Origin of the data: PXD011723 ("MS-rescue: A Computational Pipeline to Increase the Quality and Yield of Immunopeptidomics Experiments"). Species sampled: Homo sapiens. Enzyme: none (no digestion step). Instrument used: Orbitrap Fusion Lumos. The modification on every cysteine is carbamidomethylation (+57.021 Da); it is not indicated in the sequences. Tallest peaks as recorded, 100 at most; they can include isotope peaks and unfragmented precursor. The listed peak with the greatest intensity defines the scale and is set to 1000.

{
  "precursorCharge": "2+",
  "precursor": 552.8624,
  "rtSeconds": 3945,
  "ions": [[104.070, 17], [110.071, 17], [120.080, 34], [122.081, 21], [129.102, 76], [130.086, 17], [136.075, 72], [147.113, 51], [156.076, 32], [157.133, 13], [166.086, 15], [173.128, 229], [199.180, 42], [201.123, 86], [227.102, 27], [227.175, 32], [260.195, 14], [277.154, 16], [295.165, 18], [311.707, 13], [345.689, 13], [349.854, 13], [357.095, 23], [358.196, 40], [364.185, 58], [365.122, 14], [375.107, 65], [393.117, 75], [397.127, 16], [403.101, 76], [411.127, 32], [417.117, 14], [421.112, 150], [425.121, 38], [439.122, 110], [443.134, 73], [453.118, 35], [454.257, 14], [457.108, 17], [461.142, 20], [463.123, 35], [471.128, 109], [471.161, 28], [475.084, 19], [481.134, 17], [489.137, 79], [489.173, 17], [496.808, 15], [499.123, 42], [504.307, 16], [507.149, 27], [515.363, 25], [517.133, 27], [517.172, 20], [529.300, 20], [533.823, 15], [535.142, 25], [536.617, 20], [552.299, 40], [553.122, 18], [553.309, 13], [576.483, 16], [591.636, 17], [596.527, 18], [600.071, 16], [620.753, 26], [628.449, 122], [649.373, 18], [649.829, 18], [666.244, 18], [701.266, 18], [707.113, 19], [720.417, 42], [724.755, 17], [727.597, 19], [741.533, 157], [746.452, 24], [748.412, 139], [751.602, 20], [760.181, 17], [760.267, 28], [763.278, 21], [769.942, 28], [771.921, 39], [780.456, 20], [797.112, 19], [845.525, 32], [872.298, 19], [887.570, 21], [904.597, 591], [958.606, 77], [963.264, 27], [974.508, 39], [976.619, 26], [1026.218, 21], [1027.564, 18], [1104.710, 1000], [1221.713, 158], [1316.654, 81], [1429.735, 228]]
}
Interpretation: SLYLLRVLK 0.99
Chemical formula: C53H93N13O12
Explained intensity: 47%
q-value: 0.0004
Order taken from the database: S1-L2
Labelled peaks:
1104.71 p
904.60 y7
173.13 a2
741.53 y6
628.45 y5
201.12 b2
958.61 b8
129.10 y1-H2O
136.08 imm. Y
364.19 b3
147.11 y1
845.53 b7
515.36 y4
746.45 b6
887.57 y7-NH3
130.09 y1-NH3
260.20 y2